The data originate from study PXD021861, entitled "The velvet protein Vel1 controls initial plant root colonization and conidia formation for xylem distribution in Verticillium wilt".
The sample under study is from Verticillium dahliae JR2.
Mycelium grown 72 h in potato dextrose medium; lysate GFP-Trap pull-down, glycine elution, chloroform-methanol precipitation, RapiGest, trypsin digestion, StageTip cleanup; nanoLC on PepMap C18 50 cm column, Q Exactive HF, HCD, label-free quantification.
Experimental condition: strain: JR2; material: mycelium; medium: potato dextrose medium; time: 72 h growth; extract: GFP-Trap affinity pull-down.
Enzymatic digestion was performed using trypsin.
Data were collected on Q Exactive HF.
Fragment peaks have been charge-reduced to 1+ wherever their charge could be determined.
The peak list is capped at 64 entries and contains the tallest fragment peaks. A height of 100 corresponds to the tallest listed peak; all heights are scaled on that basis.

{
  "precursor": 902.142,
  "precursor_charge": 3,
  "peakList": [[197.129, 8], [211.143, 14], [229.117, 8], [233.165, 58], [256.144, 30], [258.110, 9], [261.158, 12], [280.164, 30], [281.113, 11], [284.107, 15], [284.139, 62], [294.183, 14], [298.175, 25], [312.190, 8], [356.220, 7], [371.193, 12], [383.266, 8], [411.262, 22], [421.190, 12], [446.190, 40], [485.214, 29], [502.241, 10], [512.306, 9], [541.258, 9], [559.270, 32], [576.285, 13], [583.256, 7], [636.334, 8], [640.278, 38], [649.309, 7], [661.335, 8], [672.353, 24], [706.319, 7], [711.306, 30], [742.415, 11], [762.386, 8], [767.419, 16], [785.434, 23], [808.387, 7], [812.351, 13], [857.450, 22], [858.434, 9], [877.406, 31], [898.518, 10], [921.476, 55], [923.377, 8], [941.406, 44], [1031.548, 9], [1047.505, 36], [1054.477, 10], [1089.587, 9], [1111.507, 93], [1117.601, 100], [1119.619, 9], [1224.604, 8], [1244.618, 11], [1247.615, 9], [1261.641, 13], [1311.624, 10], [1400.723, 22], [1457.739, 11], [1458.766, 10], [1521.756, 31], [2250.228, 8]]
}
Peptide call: STQEILLLDVAPLSLGIETAGGMM[Oxidation]TK
Confidence in the match: 0.55
Lower-ranked matches: STQEILLLDVAPLSLGIETAGGM[Oxidation]MTK (0.40)
Too few site-determining ions to place the modification firmly.
Species: Verticillium dahliae
Ion assignments, taking the likeliest candidate: 280.16 [int PLS-18] | 298.18 [int PLS] | 371.19 [int QEI] | 411.26 [int PLSL] | 446.19 [b4] | 541.26 [b5-18] | 559.27 [b5] | 583.26 [y5] | 640.28 [y6] | 672.35 [b6] | 711.31 [y7] | 767.42 [b7-18] | 785.43 [b7] | 812.35 [y8] | 877.41 [y9-64] | 898.52 [b8] | 941.41 [y9] | 1047.51 [y11-64] | 1054.48 [y10] | 1111.51 [y11] | 1224.60 [y12] | 1311.62 [y13] | 1521.76 [y15]